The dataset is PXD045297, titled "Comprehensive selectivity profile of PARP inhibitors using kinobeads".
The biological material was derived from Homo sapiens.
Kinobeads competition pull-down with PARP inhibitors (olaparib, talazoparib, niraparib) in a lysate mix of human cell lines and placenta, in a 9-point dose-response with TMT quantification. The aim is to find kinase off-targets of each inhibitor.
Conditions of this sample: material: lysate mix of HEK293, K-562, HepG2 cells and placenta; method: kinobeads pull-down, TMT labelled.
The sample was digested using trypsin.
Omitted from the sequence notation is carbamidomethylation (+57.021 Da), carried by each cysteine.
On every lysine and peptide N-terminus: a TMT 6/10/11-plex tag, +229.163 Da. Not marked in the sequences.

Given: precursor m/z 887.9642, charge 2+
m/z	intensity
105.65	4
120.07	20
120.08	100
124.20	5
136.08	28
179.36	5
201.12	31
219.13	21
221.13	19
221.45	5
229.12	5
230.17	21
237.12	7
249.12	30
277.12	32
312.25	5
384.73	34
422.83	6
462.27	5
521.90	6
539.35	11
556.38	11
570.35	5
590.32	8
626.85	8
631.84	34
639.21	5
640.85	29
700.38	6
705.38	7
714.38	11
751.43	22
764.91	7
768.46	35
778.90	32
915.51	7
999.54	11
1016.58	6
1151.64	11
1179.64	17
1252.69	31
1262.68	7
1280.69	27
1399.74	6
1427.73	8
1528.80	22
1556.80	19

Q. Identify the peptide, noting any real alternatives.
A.
* GLRPDFTYTFEVT (near certain, 99%)

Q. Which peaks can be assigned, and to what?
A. 120.07: y1, 219.13: y2, 556.38: b3, 768.46: b5, 1016.58: b7, 1179.64: b8, 590.32: b8²⁺, 1280.69: b9, 640.85: b9²⁺, 714.38: b10²⁺, 1556.80: b11, 778.90: b11²⁺, 201.12: y2-H2O, 539.35: b3-NH3, 751.43: b5-NH3, 999.54: b7-NH3, 1262.68: b9-H2O, 631.84: b9-H2O²⁺, 705.38: b10-H2O²⁺, 1151.64: a8, 1252.69: a9, 1528.80: a11, 221.13: internal FT-CO, 229.12: internal EV, 249.12: internal FT, 277.12: internal FE, 120.08: imm(F), 136.08: imm(Y), 230.17: whole tag

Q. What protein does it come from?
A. Ephrin type-B receptor 4 (EPHB4, P54760), residues 395 to 407.

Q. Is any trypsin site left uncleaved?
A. No missed sites.